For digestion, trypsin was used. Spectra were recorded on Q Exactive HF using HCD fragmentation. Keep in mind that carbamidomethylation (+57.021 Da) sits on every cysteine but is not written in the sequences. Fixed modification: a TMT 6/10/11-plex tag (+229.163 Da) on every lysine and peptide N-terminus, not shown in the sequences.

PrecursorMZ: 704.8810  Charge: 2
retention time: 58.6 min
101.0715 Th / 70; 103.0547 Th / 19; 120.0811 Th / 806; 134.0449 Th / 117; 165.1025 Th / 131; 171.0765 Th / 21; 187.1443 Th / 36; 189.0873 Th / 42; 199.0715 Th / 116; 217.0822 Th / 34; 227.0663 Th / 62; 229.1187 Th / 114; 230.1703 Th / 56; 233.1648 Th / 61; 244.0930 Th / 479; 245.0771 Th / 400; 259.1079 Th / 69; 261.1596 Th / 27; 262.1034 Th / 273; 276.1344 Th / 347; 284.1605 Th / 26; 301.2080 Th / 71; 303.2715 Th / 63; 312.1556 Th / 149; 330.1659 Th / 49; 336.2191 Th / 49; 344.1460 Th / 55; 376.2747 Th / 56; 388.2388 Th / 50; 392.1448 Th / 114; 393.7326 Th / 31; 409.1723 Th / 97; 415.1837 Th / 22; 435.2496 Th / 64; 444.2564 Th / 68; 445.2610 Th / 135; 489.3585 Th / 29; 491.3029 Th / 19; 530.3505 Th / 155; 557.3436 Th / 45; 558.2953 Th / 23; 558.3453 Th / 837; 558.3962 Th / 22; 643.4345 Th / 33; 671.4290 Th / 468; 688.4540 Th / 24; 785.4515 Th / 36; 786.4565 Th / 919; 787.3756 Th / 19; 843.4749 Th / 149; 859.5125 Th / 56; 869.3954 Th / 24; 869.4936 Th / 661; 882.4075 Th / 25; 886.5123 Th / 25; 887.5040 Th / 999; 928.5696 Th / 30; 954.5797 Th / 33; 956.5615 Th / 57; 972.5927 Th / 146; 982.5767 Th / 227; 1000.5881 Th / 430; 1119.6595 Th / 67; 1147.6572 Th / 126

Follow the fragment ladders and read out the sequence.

The neutral mass calculated from the precursor m/z 704.8810 and charge 2+ is 1407.747 Da.

The y series goes from the C-terminus, and its starting value is water plus a proton (19.018):
y1 134.0449: +115.0271 = D
y2 262.1034: +128.0585 = Q
y3 409.1723: +147.0689 = F
Last y -> MH+ (whole peptide): 999.58 = an open gap

For the b series, read from the N-terminus and start from a proton (1.007):
b1 301.2080: +300.2007 = A with the terminal +229.16
b2 388.2388: +87.0308 = S
b3 445.2610: +57.0222 = G
b4 558.3453: +113.0843 = L/I
b5 671.4290: +113.0837 = L/I
b6 786.4565: +115.0275 = D
b7 887.5040: +101.0475 = T
b8 1000.5881: +113.0841 = L/I
b9 1147.6572: +147.0691 = F
Step from the final b ion to the whole peptide (MH+ - H2O): 243.09 = perhaps D + Q, or E + N, or G + W (order unknown)

ASGIIDTLFQD is the matched peptide, and its calculated mass is 1407.745 Da. The masses do not tell L from I, so that choice is not read from the ladders.

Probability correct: 99%
Peak labels:
ion	m/z
imm(Q)	101.0715
imm(F)	120.0811
y1	134.0449
DT-CO internal	189.0873
DT-H2O internal	199.0715
DT internal	217.0822
ID internal	229.1187
cleaved tag	230.1703
LF-CO internal	233.1648
y2-H2O	244.0930
y2-NH3	245.0771
LF internal	261.1596
y2	262.1034
FQ internal	276.1344
b1	301.2080
IDT-H2O internal	312.1556
IDT internal	330.1659
b2	388.2388
y3-NH3	392.1448
y3	409.1723
b3	445.2610
a4	530.3505
b4	558.3453
a5	643.4345
b5	671.4290
b6	786.4565
a7	859.5125
b7-H2O	869.4936
b7	887.5040
a8	972.5927
b8-H2O	982.5767
b8	1000.5881
a9	1119.6595
b9	1147.6572